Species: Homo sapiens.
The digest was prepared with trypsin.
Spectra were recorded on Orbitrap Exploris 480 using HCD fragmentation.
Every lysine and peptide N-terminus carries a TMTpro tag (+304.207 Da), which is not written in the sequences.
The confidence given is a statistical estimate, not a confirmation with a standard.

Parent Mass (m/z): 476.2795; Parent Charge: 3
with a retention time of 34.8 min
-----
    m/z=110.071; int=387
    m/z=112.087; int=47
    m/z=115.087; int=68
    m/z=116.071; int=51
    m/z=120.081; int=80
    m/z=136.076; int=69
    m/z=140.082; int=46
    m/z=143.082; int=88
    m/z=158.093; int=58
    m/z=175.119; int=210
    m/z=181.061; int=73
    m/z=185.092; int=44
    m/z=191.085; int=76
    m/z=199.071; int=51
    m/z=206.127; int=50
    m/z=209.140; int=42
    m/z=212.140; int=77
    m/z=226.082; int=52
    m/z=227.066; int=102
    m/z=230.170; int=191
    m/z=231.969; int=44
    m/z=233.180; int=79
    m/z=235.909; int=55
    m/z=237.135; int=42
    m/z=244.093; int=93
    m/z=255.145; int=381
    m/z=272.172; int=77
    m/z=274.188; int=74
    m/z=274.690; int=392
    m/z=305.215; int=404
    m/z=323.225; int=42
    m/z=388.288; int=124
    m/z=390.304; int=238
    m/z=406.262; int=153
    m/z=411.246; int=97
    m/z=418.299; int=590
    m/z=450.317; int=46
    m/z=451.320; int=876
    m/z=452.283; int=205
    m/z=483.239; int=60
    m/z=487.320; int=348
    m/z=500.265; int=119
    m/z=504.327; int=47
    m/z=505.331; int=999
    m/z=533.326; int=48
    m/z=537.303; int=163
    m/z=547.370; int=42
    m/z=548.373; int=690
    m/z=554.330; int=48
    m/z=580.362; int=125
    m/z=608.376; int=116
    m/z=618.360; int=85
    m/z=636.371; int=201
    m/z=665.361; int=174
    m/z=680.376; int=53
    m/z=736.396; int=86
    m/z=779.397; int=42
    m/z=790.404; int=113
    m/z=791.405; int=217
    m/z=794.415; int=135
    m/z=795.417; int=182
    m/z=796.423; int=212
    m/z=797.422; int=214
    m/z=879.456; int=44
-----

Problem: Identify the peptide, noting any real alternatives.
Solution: ISMQDPK
Assignment confidence: 99%

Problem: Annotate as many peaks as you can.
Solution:
451.320: y1
548.373: y2
274.690: y2++
418.299: b1
505.331: b2
636.371: b3
879.456: b5
487.320: b2-H2O
618.360: b3-H2O
390.304: a1
608.376: a3
244.093: internal-QD
305.215: intact tag

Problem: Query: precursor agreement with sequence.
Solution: theoretical_mz=476.2788; error=+1.4 ppm.